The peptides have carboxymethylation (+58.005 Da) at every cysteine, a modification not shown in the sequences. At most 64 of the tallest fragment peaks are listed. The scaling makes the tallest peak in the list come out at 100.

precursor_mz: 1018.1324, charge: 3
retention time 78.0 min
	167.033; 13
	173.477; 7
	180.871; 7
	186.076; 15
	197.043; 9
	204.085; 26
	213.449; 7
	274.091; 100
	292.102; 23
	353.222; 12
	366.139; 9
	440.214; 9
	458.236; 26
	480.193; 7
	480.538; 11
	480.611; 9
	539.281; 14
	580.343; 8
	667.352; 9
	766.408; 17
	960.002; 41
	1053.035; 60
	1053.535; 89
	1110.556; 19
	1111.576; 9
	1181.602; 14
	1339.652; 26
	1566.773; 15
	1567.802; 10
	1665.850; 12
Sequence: no confident match

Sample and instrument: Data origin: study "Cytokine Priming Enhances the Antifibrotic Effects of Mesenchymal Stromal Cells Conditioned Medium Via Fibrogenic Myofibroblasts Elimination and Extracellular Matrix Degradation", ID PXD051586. Taxon: Homo sapiens. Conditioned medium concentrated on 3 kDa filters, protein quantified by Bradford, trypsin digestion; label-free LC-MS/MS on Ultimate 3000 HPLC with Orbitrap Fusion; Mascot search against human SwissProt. The sample: strain: adipose-derived mesenchymal stromal cells; material: conditioned medium; treatment: none (resting); extract: proteins retained on 3 kDa filter. Digestion: trypsin. Instrument | Orbitrap Fusion.